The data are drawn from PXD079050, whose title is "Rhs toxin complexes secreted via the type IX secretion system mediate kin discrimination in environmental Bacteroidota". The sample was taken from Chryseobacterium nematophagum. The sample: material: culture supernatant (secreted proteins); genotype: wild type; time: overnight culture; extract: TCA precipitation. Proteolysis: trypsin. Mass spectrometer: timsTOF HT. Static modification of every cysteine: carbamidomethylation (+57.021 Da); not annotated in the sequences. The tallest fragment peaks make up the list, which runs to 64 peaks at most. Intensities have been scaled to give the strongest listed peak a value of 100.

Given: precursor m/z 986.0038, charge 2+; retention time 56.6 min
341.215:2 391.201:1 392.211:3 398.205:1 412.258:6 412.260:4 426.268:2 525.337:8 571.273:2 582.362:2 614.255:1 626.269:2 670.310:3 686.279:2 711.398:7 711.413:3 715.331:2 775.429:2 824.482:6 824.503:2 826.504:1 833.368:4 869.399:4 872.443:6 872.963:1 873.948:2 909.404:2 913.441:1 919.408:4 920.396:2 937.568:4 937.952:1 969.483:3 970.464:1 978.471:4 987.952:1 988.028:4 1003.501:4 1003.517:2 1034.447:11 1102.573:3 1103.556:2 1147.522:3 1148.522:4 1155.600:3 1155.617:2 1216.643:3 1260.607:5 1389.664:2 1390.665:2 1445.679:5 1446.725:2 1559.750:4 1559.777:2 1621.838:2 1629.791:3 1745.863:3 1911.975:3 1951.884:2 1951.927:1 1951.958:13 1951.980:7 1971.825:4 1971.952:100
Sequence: VQIALGEIINSYYDSGTK
Conf.: secure
Calculated mass: 1969.9997 Da
Mass error: -3.4 ppm
Bond coverage: 12 of 17
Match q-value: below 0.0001
Neutral mass: 1969.993 Da
Order not fixed by the main ion series: V1-Q2, Y13-D14, S15-K18
Annotation: b3 341.22, y4 392.21, b4 412.26, internal QIAL 426.27, b5 525.34, b6 582.36, y6 670.31, b7 711.40, y13-17(2+) 715.33, b8 824.48, y7 833.37, y16(2+) 872.44, y8 920.40, b9 937.57, y9 1034.45, y10 1147.52, y11 1260.61, y12 1389.66, y12 M+1 1390.67, y14 1559.75